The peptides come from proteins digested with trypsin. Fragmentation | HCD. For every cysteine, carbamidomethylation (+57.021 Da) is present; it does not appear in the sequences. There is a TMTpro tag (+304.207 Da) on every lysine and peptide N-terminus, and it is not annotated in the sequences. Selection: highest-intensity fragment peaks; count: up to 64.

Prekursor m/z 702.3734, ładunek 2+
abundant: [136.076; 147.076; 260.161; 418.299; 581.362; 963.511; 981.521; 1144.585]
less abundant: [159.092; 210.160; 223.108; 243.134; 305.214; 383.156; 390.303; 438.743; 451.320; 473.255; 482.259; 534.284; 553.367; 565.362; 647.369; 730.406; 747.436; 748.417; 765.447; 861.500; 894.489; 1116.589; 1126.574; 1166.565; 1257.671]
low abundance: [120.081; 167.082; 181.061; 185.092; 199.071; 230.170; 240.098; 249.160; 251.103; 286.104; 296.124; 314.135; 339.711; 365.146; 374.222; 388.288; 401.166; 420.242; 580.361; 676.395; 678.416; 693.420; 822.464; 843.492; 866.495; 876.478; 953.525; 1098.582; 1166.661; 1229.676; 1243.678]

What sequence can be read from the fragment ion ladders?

Precursor at m/z 702.3734 and 2+, hence neutral mass 1402.732 Da.

The b-ion series, read from the N-terminus, with a start of 1.007 (one proton):
b1 418.299: +417.292 = L/I with the terminal +304.21
b2 581.362: +163.063 = Y
b3 678.416: +97.054 = P
b4 765.447: +87.031 = S
b5 894.489: +129.042 = E
b6 981.521: +87.032 = S
b7 1144.585: +163.064 = Y
b8 1257.671: +113.086 = L/I
From the last b ion to the whole peptide (MH+, less water): 128.06 = Q

The match is the peptide LYPSESYLQ. Its calculated mass is 1402.730 Da. The steps do not tell L from I, so the letters chosen there are not shown by the ladders.

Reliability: confident
Fragment annotation:
- 136.076: immonium Y
- 147.076: y1
- 167.082: internal PS-H2O
- 185.092: internal PS
- 223.108: internal SY-CO
- 243.134: y2-NH3
- 251.103: internal SY
- 260.161: y2
- 296.124: internal PSE-H2O
- 305.214: whole tag
- 314.135: internal PSE
- 390.303: a1
- 401.166: internal PSES
- 418.299: b1
- 553.367: a2
- 581.362: b2
- 678.416: b3
- 747.436: b4-H2O
- 765.447: b4
- 866.495: a5
- 876.478: b5-H2O
- 894.489: b5
- 953.525: a6
- 963.511: b6-H2O
- 981.521: b6
- 1116.589: a7
- 1126.574: b7-H2O
- 1144.585: b7
- 1229.676: a8
- 1257.671: b8